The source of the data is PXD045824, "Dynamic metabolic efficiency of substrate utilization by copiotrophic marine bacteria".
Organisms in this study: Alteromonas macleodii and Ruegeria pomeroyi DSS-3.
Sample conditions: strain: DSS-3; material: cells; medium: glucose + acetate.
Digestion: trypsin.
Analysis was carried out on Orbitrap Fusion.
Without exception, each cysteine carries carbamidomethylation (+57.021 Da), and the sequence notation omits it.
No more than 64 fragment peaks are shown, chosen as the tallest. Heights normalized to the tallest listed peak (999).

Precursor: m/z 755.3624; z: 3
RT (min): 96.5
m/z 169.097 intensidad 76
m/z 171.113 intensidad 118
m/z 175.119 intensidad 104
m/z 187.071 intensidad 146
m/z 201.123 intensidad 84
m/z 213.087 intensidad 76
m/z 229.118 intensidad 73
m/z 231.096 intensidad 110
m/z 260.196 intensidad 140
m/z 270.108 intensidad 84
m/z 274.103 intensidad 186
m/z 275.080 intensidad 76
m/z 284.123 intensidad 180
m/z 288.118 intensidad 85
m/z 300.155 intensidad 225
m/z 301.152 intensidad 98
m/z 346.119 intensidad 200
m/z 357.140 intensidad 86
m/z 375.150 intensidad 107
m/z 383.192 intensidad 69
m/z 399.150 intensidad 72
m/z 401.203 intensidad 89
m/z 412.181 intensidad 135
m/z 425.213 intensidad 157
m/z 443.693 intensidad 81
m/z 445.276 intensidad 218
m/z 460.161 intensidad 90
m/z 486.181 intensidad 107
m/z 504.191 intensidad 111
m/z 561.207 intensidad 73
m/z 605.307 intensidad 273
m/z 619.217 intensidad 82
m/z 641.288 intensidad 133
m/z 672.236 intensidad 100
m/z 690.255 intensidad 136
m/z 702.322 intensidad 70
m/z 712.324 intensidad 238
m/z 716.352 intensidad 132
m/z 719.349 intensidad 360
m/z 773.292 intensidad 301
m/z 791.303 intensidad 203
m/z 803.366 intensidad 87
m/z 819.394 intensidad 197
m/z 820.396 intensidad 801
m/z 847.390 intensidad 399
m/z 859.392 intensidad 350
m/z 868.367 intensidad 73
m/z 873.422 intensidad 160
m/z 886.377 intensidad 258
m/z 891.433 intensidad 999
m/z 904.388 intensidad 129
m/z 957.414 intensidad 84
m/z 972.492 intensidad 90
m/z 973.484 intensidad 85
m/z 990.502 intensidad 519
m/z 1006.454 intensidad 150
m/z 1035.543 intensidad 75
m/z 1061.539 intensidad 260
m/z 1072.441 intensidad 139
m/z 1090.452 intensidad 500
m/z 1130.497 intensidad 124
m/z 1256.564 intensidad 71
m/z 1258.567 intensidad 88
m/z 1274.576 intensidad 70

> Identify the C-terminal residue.
K, lysine.

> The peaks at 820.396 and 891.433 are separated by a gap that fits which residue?
Difference 71.037, in line with alanine (A) (residue mass 71.037).

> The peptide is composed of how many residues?
Length: 22 residues.

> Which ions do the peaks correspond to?
260.196 (y_2 +IK); 445.276 (y_4 +GQ); 605.307 (y_5 +C); 719.349 (y_6 +N); 820.396 (y_7 +T); 891.433 (y_8 +A); 990.502 (y_9 +V); 1061.539 (y_10 +A); 274.103 (b_3 +SGE); 375.150 (b_4 +T); 504.191 (b_5 +E); 619.217 (b_6 +D); 690.255 (b_7 +A); 791.303 (b_8 +T); 904.388 (b_9 +I); 1090.452 (b_11 +AD); 1274.576 (b_13 +LA); 702.322 (y_6-NH3); 803.366 (y_7-NH3); 873.422 (y_8-H2O); 972.492 (y_9-H2O); 973.484 (y_9-NH3); 357.140 (b_4-H2O); 486.181 (b_5-H2O); 773.292 (b_8-H2O); 886.377 (b_9-H2O); 957.414 (b_10-H2O); 1072.441 (b_11-H2O); 1256.564 (b_13-H2O); 171.113 (int AV); 187.071 (int GE); 201.123 (int DL-CO); 213.087 (int ET-H2O); 229.118 (int DL); 231.096 (int ET); 270.108 (int GET-H2O); 275.080 (int NC); 288.118 (int GET); 300.155 (int IAD); 346.119 (int CGQ); 401.203 (int DATI); 460.161 (int NCGQ)

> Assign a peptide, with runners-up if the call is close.
SGETEDATIADLAVATNCGQIK (99%)
Probable second peptide in the scan: RGALCGTMPADQFFATDSYR (3+, m/z 755.34): 175.119 (y_1); 425.213 (y_3); 641.288 (y_5); 712.324 (y_6); 716.352 (b_7); 847.390 (b_8); 859.392 (y_7); 1006.454 (y_8); 1258.567 (b_12)